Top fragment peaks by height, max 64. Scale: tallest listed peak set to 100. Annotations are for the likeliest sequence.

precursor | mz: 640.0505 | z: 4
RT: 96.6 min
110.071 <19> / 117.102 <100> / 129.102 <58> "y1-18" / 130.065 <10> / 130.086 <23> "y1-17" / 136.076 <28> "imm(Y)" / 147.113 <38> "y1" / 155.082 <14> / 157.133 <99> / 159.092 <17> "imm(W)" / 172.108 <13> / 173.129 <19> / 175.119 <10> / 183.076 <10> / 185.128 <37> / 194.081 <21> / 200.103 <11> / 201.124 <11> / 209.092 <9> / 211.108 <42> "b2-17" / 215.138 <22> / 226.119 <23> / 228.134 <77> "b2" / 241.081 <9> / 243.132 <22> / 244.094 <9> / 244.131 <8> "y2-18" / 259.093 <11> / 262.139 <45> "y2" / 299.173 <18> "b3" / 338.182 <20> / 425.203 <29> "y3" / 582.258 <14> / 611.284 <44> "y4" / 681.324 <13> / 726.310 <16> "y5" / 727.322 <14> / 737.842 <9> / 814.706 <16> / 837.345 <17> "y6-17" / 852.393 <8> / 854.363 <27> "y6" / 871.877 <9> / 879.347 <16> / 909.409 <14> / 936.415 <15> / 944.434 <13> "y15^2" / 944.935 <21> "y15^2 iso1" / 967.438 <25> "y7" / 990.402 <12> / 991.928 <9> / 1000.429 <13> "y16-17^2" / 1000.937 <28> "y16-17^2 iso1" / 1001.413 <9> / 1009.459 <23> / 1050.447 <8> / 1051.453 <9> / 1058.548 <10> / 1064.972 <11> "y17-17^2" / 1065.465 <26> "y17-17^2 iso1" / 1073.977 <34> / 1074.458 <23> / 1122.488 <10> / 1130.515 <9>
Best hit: VQALEEANNDLENKIQDWYDK with a sodium ion in place of a proton (+21.982 Da) (unlocalised)
Confidence in the match: good, 90%
Close rivals: nothing close
Protein match: Keratin, type I cytoskeletal 9 (KRT9, P35527); Location: 171-191; Organism: Homo sapiens

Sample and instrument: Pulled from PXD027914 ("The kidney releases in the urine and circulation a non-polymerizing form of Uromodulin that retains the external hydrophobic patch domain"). Sample: Homo sapiens. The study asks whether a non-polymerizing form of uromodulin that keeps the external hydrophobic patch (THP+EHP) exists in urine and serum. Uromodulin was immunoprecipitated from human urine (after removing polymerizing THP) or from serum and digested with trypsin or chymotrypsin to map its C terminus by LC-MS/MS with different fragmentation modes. Proteins were proteolysed with trypsin. Peptide fragmentation: HCD.